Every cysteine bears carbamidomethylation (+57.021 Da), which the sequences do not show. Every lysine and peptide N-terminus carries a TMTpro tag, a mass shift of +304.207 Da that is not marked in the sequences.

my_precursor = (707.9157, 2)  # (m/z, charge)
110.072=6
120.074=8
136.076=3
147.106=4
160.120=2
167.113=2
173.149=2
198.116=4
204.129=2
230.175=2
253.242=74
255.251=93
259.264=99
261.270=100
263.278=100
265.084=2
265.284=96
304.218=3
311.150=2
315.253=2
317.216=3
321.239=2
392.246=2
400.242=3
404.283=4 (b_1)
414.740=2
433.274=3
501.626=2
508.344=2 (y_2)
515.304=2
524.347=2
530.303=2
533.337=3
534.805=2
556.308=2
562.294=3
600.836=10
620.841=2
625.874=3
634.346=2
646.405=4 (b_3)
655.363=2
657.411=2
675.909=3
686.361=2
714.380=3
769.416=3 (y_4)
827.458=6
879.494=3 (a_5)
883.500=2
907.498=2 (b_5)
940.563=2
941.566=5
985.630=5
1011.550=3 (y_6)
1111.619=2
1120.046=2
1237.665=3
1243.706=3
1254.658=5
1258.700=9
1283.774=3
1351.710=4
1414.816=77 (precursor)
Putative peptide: VELTCGK [75%]
Precursor neutral mass: 1413.817 Da

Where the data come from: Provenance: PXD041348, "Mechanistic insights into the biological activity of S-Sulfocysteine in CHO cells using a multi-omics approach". The sample originates from Cricetulus griseus. The sample: run type: fraction series; strain: CHO-K1 GS; material: cells; extract: tryptic peptides, high pH reversed-phase fraction; fraction: fraction 3. The proteins were cleaved with trypsin. The instrument was timsTOF Pro.